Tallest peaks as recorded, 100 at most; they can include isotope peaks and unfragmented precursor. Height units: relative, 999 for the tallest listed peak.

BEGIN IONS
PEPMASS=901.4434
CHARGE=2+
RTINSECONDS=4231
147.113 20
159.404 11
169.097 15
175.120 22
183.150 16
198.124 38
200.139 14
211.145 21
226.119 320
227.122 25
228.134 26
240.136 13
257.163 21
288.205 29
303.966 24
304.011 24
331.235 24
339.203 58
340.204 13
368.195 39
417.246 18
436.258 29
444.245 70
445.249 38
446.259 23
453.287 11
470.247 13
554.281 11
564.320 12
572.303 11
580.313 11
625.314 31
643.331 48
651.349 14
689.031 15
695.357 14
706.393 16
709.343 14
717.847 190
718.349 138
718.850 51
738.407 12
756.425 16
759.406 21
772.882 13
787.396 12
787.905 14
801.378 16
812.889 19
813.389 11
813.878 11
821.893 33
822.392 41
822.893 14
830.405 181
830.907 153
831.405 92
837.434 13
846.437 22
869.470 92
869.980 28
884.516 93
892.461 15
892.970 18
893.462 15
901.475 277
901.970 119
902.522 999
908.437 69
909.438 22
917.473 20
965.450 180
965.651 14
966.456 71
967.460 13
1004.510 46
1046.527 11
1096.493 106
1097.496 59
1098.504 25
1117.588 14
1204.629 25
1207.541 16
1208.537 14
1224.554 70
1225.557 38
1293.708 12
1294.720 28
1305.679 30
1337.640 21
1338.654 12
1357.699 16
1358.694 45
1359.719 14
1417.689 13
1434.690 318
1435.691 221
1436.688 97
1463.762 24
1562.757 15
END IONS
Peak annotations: 175.120: y1, 288.205: y2, 417.246: y3, 580.313: y4, 651.349: y5, 908.437: y7, 965.450: y8, 1096.493: y9, 1224.554: y10, 1337.640: y11, 1434.690: y12, 717.847: y12++, 1562.757: y13, 830.405: y14++, 240.136: b3, 368.195: b4, 706.393: b7, 837.434: b8, 1207.541: y10-NH3, 709.343: y12-NH3++, 772.882: y13-H2O++, 821.893: y14-NH3++, 169.097: int AP, 183.150: int PL-CO, 198.124: int PQ-CO, 211.145: int PL, 226.119: int PQ, 339.203: int QPL, 436.258: int PQPL, 470.247: int PLQM, 564.320: int PQPLQ, 695.357: int PQPLQM, 227.122: int PQ 13C, 340.204: int QPL 13C, 718.349: y12++ 13C, 718.850: y12++ 13C2, 822.392: y14-NH3++ 13C, 822.893: y14-NH3++ 13C2, 830.907: y14++ 13C, 831.405: y14++ 13C2, 909.438: y7 13C, 966.456: y8 13C, 967.460: y8 13C2, 1097.496: y9 13C, 1098.504: y9 13C2, 1208.537: y10-NH3 13C, 1225.557: y10 13C, 1338.654: y11 13C, 1435.691: y12 13C, 1436.688: y12 13C2
Hits: {"AAPQPLQMGPC[+57.0215]AYEIR": "99%"}
PTMs: carbamidomethylation on C11
Elemental formula: C78H124N22O23S2
Cleavages seen: 13 of 15
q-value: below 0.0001
From protein: Coiled-coil-helix-coiled-coil-helix domain containing 10 (CHCHD10, A0AAA9SC92)
Protein positions: 93-108
Organism: Bos taurus
Observed mass: 1800.872 Da
Order not fixed by the main ion series: P10-C11

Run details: The origin of the sample is Bos taurus. Proteolysis: trypsin. Instrument = Q Exactive; fragmentation = HCD.